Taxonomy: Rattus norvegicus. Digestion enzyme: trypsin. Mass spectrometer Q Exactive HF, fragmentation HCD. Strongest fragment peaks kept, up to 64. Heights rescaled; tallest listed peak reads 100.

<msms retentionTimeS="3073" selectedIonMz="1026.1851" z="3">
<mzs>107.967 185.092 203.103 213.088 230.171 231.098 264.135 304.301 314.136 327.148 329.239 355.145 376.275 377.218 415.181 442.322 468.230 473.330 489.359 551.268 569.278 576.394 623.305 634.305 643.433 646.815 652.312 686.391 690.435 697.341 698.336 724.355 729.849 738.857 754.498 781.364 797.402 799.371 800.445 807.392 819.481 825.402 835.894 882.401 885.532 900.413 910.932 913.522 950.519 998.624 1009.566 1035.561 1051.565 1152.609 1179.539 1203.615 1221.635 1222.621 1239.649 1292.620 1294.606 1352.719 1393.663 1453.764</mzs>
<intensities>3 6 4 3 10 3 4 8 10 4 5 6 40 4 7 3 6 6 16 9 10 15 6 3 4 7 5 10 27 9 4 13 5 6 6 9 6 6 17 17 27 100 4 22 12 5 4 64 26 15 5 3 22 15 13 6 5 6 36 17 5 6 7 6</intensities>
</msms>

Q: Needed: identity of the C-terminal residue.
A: Lysine, i.e. K.

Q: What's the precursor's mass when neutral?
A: 3075.533 Da, which is the difference m/z − 1.00728 multiplied by 3.

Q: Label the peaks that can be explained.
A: y1 = 376.275; y2 = 489.359; y3 = 576.394; y4 = 690.435; y5 = 819.481; y6 = 950.519; y7 = 1051.565; y8 = 1152.609; y9 = 1239.649; y10 = 1352.719; y11 = 1453.764; b3 = 623.305; b4 = 724.355; b5 = 825.402; b8 = 1179.539; b9 = 1292.620; b10 = 1393.663; y9-H2O = 1221.635; y9-NH3 = 1222.621; b5-H2O = 807.392; a5 = 797.402; internal TT-H2O = 185.092; internal TT = 203.103; internal TE-H2O = 213.088; internal TE = 231.098; internal PPC(cam) = 355.145; internal PPC(cam)I = 468.230; internal PPC(cam)IT = 569.278; whole tag = 230.171

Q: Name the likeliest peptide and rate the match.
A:
1. (tmt)-DFMTTPPC(cam)ITTETISTTMENSLK(tmt) - confident, 99%

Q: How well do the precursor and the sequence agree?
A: The calculated m/z equals 1026.1813; accordingly, the error equals +3.7 ppm.

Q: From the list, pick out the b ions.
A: b3, b4, b5, b8, b9 and b10.